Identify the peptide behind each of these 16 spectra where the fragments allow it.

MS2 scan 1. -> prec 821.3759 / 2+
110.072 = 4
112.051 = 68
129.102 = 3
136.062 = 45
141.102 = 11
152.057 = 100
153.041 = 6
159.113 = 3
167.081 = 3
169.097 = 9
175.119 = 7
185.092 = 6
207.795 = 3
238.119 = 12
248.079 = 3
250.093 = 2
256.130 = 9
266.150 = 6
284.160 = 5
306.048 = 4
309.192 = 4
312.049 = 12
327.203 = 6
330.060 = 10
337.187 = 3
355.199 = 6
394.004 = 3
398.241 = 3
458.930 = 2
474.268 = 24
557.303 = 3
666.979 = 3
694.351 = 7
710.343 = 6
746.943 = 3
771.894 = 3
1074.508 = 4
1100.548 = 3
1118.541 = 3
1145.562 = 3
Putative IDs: no reliable match

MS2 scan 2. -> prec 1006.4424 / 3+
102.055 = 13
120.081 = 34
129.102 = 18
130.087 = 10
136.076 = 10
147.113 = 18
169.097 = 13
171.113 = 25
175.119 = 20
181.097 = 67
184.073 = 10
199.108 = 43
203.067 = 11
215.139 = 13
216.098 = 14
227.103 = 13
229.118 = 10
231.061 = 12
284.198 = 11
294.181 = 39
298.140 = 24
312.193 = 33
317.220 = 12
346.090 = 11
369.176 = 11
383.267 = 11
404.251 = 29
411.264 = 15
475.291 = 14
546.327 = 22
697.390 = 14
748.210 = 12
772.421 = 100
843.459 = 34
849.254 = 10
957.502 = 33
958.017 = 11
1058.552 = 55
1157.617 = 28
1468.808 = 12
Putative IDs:
  DDDSDS(+79.97)MTSSSVELPTIVTNAPEAASGLK - 25%
  DDDS(+79.97)DSMTSSSVELPTIVTNAPEAASGLK - 25%
  DDDSDSMTSSS(+79.97)VELPTIVTNAPEAASGLK - 15%
  DDDSDSMTSS(+79.97)SVELPTIVTNAPEAASGLK - 15%
Positional isomers that this scan does not fully resolve.
Annotation (best match): 147.113: y1 | 317.220: y3 | 404.251: y4 | 475.291: y5 | 546.327: y6 | 772.421: y8 | 843.459: y9 | 957.502: y10 | 1058.552: y11 | 1157.617: y12 | 1468.808: y15 | 231.061: b2 | 346.090: b3 | 129.102: y1-18 | 130.087: y1-17 | 748.210: b7-98 | 849.254: b8-98 | 203.067: a2 | 169.097: int AP | 171.113: int GL | 181.097: int PT-18 | 199.108: int PT | 215.139: int TI | 216.098: int TN | 227.103: int PE | 229.118: int VE | 294.181: int LPT-18 | 298.140: int APE | 312.193: int LPT | 369.176: int APEA | 411.264: int PTIV | 102.055: imm E

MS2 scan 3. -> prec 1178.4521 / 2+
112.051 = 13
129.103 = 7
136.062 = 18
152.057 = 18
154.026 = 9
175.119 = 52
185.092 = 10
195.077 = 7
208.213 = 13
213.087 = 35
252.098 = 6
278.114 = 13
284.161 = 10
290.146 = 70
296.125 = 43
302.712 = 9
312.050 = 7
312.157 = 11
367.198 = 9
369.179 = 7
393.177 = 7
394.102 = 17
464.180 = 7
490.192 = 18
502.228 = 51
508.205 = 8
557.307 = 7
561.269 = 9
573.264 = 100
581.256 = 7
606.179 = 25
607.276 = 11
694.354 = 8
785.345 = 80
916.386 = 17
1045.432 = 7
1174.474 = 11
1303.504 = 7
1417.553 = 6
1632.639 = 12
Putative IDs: unassigned

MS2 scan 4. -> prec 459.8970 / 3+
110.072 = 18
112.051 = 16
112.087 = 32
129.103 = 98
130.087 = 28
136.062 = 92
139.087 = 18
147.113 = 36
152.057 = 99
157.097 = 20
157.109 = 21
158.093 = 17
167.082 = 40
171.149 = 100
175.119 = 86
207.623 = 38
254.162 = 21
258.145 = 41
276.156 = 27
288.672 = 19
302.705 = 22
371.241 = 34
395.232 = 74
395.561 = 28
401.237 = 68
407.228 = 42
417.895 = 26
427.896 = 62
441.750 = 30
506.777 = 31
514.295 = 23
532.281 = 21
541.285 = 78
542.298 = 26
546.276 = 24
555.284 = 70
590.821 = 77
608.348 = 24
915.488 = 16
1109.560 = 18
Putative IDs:
  VVS(+79.97)PPREKEEK - 99%
Annotation: 147.113: y1 | 276.156: y2 | 915.488: y7 | 506.777: y8(2+) | 129.103: y1-18 | 130.087: y1-17 | 258.145: y2-18 | 541.285: y9-98(2+) | 590.821: y10-98(2+) | 171.149: a2 | 608.348: int PPREK | 112.087: imm R-17

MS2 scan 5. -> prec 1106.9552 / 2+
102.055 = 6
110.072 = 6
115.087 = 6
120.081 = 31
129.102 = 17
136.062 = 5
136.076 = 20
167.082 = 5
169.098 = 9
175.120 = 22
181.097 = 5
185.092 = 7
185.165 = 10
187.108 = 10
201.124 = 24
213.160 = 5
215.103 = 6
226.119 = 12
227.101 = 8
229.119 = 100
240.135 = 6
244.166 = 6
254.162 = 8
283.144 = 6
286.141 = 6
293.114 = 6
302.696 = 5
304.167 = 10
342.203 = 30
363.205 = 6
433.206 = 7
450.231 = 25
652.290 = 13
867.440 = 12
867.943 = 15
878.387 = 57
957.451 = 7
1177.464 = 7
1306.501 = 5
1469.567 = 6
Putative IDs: no confident match

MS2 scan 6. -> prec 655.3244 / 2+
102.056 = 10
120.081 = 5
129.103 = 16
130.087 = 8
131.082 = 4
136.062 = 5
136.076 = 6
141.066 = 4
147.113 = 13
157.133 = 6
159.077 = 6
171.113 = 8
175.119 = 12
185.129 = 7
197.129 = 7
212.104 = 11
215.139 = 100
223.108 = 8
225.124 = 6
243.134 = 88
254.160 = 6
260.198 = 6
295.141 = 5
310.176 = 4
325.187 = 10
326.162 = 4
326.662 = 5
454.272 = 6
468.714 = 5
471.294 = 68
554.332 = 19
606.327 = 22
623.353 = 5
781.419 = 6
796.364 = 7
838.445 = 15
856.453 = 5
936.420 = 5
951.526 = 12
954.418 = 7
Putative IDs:
  IELGTGST(+79.97)PNLK - 90%
  IELGTGS(+79.97)TPNLK - 5%
Positional isomers that this scan does not fully resolve.
Annotation (best match): 147.113: y1 | 260.198: y2 | 471.294: y4 | 796.364: y7 | 243.134: b2 | 936.420: b9 | 129.103: y1-18 | 130.087: y1-17 | 454.272: y4-17 | 554.332: y5-98 | 856.453: y9-98 | 468.714: y9-18(2+) | 225.124: b2-18 | 215.139: a2 | 131.082: int GT-28 | 141.066: int GT-18 | 159.077: int GT | 171.113: int LG | 212.104: int PN | 325.187: int PNL | 102.056: imm E

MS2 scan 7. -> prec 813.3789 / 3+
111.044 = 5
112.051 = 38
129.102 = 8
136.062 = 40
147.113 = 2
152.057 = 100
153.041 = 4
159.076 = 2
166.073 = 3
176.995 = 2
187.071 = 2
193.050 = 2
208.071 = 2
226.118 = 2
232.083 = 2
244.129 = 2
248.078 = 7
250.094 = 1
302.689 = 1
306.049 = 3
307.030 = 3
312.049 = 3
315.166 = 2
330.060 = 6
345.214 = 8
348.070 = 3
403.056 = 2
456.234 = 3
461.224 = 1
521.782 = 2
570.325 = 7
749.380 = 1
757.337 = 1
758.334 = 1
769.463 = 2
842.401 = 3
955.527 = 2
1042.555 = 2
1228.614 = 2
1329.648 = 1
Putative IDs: no confident match

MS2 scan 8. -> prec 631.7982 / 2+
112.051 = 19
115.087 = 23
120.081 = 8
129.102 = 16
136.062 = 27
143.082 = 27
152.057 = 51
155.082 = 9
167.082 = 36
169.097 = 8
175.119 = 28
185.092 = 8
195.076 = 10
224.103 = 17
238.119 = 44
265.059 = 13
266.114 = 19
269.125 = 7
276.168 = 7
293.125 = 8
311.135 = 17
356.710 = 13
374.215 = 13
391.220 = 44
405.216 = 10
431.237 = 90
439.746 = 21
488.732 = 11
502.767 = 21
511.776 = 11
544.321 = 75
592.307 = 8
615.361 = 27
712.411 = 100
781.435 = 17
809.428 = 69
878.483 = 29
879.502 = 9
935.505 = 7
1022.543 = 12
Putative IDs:
  AASGPS(+79.97)PALGGAAR - 99%
Annotation: 175.119: y1 | 374.215: y4 | 431.237: y5 | 544.321: y6 | 615.361: y7 | 712.411: y8 | 356.710: y8(2+) | 488.732: y10(2+) | 143.082: b2 | 781.435: y9-98 | 391.220: y9-98(2+) | 878.483: y10-98 | 439.746: y10-98(2+) | 935.505: y11-98 | 1022.543: y12-98 | 511.776: y12-98(2+) | 269.125: b4-18 | 115.087: a2 | 155.082: int GP | 169.097: int PA | 265.059: int PS(+79.97)

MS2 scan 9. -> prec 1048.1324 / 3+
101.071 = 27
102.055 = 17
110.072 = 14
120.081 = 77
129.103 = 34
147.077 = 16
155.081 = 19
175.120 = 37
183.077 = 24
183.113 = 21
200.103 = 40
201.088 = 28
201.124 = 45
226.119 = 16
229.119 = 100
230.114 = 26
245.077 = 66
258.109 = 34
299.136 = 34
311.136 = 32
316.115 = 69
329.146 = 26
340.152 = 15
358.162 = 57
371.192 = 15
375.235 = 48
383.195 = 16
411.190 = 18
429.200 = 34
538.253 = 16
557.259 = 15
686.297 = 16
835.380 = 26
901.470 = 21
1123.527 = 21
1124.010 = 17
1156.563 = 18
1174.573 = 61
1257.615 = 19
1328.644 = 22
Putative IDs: not identified

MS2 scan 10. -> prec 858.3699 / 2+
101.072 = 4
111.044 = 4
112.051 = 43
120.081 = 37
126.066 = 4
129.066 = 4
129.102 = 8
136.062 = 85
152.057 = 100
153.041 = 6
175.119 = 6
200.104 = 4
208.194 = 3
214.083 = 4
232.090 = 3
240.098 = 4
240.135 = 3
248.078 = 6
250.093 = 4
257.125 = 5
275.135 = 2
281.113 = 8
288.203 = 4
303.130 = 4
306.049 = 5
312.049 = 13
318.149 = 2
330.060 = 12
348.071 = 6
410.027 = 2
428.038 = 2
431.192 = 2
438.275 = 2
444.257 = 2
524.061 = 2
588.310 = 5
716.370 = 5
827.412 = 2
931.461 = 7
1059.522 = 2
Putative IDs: no confident match

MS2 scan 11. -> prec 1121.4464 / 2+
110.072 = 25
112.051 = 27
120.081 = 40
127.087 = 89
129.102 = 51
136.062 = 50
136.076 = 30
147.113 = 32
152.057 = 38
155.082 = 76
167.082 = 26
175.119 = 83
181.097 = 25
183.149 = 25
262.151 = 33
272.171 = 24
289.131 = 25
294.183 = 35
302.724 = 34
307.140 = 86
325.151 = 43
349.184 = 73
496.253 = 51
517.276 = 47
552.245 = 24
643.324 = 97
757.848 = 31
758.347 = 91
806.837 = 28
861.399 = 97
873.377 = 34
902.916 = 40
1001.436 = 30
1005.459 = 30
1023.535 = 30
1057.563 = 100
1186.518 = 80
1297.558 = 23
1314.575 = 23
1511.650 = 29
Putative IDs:
  GPST(+79.97)PLS(+79.97)QQGQQDDFFSSR - 70%
  GPS(+79.97)TPLS(+79.97)QQGQQDDFFSSR - 30%
Positional isomers that this scan does not fully resolve.
Annotation (best match): 175.119: y1 | 262.151: y2 | 349.184: y3 | 496.253: y4 | 643.324: y5 | 758.347: y6 | 873.377: y7 | 1001.436: y8 | 1186.518: y10 | 1314.575: y11 | 155.082: b2 | 1297.558: y11-17 | 1511.650: y13-98 | 861.399: y15-98(2+) | 325.151: b4-98 | 127.087: a2 | 120.081: imm F

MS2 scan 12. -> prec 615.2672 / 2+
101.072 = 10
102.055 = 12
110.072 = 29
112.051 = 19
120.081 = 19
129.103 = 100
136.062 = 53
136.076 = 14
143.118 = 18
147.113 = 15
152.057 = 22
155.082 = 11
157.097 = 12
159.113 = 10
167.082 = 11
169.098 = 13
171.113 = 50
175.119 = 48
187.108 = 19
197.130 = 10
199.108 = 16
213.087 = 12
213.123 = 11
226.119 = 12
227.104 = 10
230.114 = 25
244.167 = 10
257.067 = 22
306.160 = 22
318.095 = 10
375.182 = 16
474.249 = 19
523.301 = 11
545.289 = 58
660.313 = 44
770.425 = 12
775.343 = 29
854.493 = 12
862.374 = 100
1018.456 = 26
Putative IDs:
  LGVSDDAVS(+79.97)MR - 99%
Annotation: 175.119: y1 | 306.160: y2 | 171.113: b2 | 375.182: y3-98 | 474.249: y4-98 | 545.289: y5-98 | 660.313: y6-98 | 775.343: y7-98 | 862.374: y8-98 | 1018.456: y10-98 | 143.118: a2 | 129.103: int GV-28 | 157.097: int GV | 159.113: int VS-28 | 169.098: int VS-18 | 187.108: int VS | 318.095: int SDD

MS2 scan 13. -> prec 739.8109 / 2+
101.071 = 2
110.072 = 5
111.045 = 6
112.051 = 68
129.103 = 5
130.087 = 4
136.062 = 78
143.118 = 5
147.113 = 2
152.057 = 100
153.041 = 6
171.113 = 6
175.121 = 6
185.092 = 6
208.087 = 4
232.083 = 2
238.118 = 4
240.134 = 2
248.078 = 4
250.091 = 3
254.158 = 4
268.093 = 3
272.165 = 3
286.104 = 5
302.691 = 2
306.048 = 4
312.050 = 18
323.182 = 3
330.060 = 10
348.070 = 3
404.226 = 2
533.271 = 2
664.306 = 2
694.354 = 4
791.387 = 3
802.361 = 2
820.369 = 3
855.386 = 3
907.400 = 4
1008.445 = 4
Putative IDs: no confident match

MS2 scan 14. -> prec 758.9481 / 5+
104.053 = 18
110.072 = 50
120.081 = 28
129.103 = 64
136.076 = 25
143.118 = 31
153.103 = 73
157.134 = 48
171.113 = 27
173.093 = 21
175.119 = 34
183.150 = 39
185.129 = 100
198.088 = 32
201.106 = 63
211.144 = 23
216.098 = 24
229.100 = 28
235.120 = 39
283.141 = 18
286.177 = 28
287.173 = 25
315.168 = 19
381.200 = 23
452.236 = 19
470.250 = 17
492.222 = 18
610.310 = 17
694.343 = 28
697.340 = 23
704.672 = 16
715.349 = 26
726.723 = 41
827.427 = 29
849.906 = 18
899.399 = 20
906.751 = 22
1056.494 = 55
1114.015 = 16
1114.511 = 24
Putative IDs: no reliable match

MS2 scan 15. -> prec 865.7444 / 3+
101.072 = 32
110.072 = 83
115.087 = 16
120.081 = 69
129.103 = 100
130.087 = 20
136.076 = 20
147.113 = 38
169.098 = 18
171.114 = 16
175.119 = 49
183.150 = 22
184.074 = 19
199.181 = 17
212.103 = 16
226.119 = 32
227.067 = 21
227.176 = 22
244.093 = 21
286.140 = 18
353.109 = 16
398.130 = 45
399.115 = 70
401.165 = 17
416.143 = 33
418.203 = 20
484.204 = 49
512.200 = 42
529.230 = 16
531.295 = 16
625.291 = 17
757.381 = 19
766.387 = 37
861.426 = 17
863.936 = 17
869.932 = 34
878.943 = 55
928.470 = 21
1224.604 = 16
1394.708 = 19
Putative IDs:
  QDGDIIVPQHGIEGHQELLS(+79.97)SSR - 40%
  QDGDIIVPQHGIEGHQELLSSS(+79.97)R - 35%
  QDGDIIVPQHGIEGHQELLSS(+79.97)SR - 20%
Positional isomers that this scan does not fully resolve.
Annotation (best match): 175.119: y1 | 244.093: b2 | 416.143: b4 | 529.230: b5 | 418.203: y4-98 | 531.295: y5-98 | 1224.604: y11-98 | 1394.708: y13-98 | 766.387: y14-98(2+) | 878.943: y16-98(2+) | 928.470: y17-98(2+) | 227.067: b2-17 | 398.130: b4-18 | 399.115: b4-17 | 512.200: b5-17 | 625.291: b6-17 | 101.072: a1 | 171.114: int GI | 199.181: int II-28 | 226.119: int PQ | 227.176: int II | 286.140: int GDI | 401.165: int DGDI | 110.072: imm H

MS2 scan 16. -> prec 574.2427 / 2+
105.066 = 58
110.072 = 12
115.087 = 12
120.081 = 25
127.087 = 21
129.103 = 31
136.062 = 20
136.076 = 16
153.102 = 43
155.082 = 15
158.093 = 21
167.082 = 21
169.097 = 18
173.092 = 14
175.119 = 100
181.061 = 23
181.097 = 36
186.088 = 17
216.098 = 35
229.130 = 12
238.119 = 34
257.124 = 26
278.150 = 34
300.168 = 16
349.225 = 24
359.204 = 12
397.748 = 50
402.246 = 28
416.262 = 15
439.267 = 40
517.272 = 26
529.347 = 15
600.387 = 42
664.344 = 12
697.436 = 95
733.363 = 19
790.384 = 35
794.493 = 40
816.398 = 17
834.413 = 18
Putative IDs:
  SQTS(+79.97)FDNLR - 85%
  SQT(+79.97)SFDNLR - 10%
Positional isomers that this scan does not fully resolve.
Annotation (best match): 175.119: y1 | 402.246: y3 | 517.272: y4 | 664.344: y5 | 216.098: b2 | 158.093: y1-17 | 733.363: y6-98 | 834.413: y7-98 | 120.081: imm F

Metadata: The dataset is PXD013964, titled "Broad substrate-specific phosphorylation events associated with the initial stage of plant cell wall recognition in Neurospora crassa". The sample under study is from Neurospora crassa. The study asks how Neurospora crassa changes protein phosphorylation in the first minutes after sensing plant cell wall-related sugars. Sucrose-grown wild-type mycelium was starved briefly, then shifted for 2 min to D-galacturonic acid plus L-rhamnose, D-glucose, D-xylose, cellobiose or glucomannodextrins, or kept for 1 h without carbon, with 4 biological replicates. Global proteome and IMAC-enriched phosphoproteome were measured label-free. MS instrument: Q Exactive.